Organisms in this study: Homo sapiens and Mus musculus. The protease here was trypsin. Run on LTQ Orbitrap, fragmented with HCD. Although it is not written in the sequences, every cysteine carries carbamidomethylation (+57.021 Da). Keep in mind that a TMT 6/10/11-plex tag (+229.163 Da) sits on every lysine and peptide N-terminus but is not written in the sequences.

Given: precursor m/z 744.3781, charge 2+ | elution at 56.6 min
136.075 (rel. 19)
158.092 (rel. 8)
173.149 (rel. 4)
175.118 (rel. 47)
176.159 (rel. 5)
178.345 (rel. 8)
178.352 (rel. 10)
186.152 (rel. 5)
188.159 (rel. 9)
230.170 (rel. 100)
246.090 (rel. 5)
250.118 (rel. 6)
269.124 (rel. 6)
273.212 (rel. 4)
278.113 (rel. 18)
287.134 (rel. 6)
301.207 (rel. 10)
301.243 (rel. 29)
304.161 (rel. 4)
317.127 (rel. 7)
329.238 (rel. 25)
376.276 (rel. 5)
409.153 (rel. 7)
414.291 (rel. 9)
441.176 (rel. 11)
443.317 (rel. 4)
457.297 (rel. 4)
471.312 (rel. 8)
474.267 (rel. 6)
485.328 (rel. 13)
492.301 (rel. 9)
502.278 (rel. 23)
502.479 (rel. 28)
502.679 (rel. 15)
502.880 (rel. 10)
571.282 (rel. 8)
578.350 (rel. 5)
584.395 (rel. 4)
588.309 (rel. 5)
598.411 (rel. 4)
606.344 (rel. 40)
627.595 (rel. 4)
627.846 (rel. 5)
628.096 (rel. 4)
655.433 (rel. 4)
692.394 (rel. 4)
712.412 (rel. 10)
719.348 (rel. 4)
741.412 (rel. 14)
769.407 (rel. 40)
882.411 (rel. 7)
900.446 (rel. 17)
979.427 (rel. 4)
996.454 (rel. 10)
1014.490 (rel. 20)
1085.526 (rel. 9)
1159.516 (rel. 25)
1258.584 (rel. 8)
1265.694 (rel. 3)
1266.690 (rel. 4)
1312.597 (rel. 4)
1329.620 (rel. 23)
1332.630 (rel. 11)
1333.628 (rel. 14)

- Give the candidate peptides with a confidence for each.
  #1 VYNYMNAVER (99%)

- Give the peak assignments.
  136.08 is immonium Y; 158.09 is y(1)-NH3; 175.12 is y(1); 230.17 is cleaved tag; 246.09 is internal MN; 250.12 is internal YN-CO; 278.11 is internal YN; 287.13 is y(2)-NH3; 301.24 is a(1); 304.16 is y(2); 317.13 is internal MNA; 329.24 is b(1); 409.15 is internal NYM; 441.18 is internal YNY; 474.27 is y(4); 492.30 is b(2); 571.28 is y(5)-NH3; 578.35 is a(3); 588.31 is y(5); 606.34 is b(3); 719.35 is y(6); 741.41 is a(4); 769.41 is b(4); 882.41 is y(7); 900.45 is b(5); 979.43 is y(8)-NH3; 996.45 is y(8); 1014.49 is b(6); 1085.53 is b(7); 1159.52 is y(9)

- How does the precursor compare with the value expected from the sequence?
  The m/z should be 744.3793 in theory, so the error is -1.7 ppm.

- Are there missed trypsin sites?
  Zero missed sites.

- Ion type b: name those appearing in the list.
  b1, b2, b3, b4, b5, b6 and b7.